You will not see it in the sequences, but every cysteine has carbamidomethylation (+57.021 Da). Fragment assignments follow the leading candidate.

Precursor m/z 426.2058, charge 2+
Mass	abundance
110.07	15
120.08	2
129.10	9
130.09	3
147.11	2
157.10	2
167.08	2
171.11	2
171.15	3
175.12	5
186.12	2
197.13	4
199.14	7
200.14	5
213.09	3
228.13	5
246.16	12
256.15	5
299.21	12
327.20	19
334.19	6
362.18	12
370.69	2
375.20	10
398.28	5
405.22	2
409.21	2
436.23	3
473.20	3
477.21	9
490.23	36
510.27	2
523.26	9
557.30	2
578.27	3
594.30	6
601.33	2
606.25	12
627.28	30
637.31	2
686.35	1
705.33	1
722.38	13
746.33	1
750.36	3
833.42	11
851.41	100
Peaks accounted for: 110.07 (Imm-H), 175.12 (y1), 197.13 (a2), 246.16 (y2), 334.19 (a3), 362.18 (b3), 370.69 (y6(2+)), 375.20 (y3), 473.20 (y4-17), 477.21 (b4), 490.23 (y4), 606.25 (b5), 627.28 (y5), 851.41 (precursor)
Peptide candidates: {"[Gln->pyro-Glu]-QLHDEAR": "99%"}
Formula: C35H54N12O13
Monoisotopic mass: 850.3933 Da
Explained intensity: 63%
Cleavages seen: 6 of 6
From protein: Vinculin (VCL, P18206)
Location: 904-910
Stretches of unproven order: none

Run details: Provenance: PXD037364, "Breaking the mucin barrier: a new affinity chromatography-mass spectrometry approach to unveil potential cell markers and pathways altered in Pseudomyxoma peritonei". The study's record names Homo sapiens and Trypanosoma cruzi cruzi. Protease: trypsin. Acquisition was done on TripleTOF 6600.